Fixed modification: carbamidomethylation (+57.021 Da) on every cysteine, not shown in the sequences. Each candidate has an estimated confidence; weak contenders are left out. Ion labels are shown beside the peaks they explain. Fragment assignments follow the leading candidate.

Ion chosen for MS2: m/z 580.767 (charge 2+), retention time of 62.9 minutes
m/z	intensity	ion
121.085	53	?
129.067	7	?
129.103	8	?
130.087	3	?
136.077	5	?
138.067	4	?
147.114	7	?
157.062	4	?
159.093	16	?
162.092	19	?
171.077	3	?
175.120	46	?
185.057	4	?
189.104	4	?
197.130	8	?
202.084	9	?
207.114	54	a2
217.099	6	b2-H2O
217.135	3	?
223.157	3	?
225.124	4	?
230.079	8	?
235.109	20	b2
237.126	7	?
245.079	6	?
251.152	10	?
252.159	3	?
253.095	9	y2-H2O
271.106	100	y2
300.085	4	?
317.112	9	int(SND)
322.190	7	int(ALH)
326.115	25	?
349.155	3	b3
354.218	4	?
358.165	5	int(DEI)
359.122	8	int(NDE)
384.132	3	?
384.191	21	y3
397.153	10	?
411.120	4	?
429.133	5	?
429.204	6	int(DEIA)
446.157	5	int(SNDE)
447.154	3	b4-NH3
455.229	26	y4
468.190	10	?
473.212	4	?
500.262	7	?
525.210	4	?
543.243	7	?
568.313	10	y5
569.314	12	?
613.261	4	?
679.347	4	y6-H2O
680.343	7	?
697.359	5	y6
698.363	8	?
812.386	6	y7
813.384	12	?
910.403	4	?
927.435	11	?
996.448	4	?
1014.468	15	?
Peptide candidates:
* FSNDEIALHD - high
Molecular formula: C50H73N13O19
Calculated monoisotopic mass: 1159.5146 Da
Intensity explained: 43%
Protein: Egg-specific protein (693022, Q17219)
Position in protein: 296-305
Protein's organism: Bombyx mori
Observed mass: 1159.519 Da
Specificity: one end was not made by the enzyme
Residues the ladder does not order: F1-S2, H9-D10

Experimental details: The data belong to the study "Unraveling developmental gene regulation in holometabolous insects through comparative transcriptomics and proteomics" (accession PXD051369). Species: Bombyx mori. Digestion enzyme: trypsin. Tandem mass spectra were obtained on Orbitrap Exploris 480 by means of HCD fragmentation.